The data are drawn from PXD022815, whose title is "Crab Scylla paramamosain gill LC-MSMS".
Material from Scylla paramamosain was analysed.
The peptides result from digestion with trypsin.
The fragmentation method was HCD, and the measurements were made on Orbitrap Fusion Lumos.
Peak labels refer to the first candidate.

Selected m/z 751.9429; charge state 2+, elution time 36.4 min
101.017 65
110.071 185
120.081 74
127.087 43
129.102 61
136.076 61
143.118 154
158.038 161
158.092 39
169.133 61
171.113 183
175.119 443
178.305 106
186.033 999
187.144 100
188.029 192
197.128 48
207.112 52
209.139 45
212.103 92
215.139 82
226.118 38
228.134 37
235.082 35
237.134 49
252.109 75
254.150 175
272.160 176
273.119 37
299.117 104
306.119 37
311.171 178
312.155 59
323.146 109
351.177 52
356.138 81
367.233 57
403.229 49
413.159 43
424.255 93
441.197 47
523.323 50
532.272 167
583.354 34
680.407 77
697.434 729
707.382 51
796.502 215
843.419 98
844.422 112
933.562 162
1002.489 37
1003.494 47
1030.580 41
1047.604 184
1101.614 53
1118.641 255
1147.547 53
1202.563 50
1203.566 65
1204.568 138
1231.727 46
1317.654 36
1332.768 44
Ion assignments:
- 175.12: y1
- 697.43: y6
- 796.50: y7
- 933.56: y8
- 1047.60: y9
- 1118.64: y10
- 1231.73: y11
- 1332.77: y12
- 171.11: b2
- 272.16: b3
- 707.38: b7
- 158.09: y1-NH3
- 583.35: y5-NH3
- 680.41: y6-NH3
- 1030.58: y9-NH3
- 1101.61: y10-NH3
- 254.15: b3-H2O
- 367.23: b4-H2O
- 143.12: a2
- 169.13: internal-VP-CO
- 187.14: internal-TI-CO
- 197.13: internal-VP
- 209.14: internal-HV-CO
- 212.10: internal-PN
- 215.14: internal-TI
- 237.13: internal-HV
- 252.11: internal-NH
- 311.17: internal-VPN
- 323.15: internal-ANH
- 351.18: internal-NHV
- 424.26: internal-PNVL
- 523.32: internal-PNVLV
- 110.07: H immonium
Best match: AVTIANHVPNVLVR
Probability correct: 0.99
Molecular formula: C67H115N21O18
Monoisotopic mass: 1501.8729 Da
Precursor error: -1.1 ppm
Explained intensity: 58%
Bond coverage: 8 of 13
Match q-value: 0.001
Organism: Scylla paramamosain
Stretches of unproven order: A1-V2, P9-V13